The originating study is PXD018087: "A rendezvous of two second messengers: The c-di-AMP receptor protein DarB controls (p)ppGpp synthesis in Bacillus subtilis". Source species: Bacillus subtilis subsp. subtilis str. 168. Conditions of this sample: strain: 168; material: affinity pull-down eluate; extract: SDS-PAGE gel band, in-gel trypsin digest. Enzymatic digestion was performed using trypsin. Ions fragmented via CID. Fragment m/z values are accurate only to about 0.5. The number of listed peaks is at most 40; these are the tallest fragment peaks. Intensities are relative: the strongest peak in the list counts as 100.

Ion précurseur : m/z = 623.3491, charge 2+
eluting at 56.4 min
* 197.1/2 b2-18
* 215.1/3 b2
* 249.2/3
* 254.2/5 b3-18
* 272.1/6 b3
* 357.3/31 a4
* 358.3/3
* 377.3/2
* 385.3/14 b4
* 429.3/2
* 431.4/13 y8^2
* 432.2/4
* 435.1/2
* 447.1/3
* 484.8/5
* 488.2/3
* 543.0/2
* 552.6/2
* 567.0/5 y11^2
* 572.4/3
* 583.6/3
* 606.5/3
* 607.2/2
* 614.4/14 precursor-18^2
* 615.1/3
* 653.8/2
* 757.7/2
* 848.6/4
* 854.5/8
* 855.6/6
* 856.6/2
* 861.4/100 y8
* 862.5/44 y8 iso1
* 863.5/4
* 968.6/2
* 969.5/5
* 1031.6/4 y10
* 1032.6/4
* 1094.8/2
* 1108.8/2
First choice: ITGIPM[+15.9949]ANLATK (0.90)
Mass error: +3.0 ppm | Explained intensity: 73% | Bonds covered: 4 of 11 | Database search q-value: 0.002 | Protein match: Carbamoyl phosphate synthase pyrimidine-specific large chain (pyrAB, P25994) | Residues: 847-858 | Organism: Bacillus subtilis | Measured neutral mass: 1244.684 Da | Stretches of unproven order: P5-K12